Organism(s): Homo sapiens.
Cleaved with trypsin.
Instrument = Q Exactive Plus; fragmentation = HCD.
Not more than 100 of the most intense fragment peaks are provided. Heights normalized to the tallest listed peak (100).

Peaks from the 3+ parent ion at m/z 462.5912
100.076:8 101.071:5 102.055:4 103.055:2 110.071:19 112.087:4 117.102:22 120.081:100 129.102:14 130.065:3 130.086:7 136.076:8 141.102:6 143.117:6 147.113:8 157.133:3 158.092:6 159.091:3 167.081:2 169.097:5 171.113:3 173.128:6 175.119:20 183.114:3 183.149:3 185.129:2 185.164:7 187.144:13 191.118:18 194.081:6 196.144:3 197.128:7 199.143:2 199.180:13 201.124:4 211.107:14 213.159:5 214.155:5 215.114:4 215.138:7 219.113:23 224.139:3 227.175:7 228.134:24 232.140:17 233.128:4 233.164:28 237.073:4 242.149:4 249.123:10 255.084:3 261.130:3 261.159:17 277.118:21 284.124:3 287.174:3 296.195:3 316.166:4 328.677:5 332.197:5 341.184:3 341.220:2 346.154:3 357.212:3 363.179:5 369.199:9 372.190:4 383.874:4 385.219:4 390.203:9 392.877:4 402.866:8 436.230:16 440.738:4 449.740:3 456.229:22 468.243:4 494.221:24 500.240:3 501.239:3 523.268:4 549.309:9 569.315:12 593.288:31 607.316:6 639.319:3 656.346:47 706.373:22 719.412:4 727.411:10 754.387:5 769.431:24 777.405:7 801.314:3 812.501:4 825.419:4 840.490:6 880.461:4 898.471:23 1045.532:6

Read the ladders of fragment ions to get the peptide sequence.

The precursor m/z of 462.5912 at charge 3+ translates to a neutral mass of 1384.752 Da.

y series, C-terminal residue first, counted from water plus a proton (19.018):
y1 175.119: +156.101 = R
y2 232.140: +57.021 = G
y3 369.199: +137.059 = H
y4 456.229: +87.030 = S
y5 569.315: +113.086 = L/I
y6 656.346: +87.031 = S
y7 769.431: +113.085 = L/I
y8 898.471: +129.040 = E
y9 1045.532: +147.061 = F
Intact peptide (MH+) less the final y ion: 340.23 = a stretch of undetermined residues

For the b series, read from the N-terminus and start from a proton (1.007):
b2 228.134: +227.127 = perhaps A + R, or L/I + N, or Q + V (order unknown)
b3 341.220: +113.086 = L/I

What the steps support is (227.127 Da)LFELSLSHGR; they leave the rest open. L stands for leucine or isoleucine, which have the same mass.

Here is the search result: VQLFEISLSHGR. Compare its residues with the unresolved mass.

227.127: VQ, 227.127 by calculation
The whole peptide comes to 1384.746 Da, against 1384.752 measured.

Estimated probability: 99%
Peaks accounted for: 175.12 y(1) +R, 232.14 y(2) +G, 369.20 y(3) +H, 456.23 y(4) +S, 569.32 y(5) +L, 656.35 y(6) +S, 328.68 y(6)^2+, 769.43 y(7) +I, 385.22 y(7)^2+, 898.47 y(8) +E, 449.74 y(8)^2+, 1045.53 y(9) +F, 523.27 y(9)^2+, 228.13 b(2) +VQ, 341.22 b(3) +L, 158.09 y(1)-NH3, 215.11 y(2)-NH3, 639.32 y(6)-NH3, 880.46 y(8)-H2O, 440.74 y(8)-H2O^2+, 211.11 b(2)-NH3, 372.19 int(LFE-H2O), 390.20 int(LFE), 101.07 immonium Q, 102.06 immonium E, 110.07 immonium H, 112.09 immonium R-NH3, 120.08 immonium F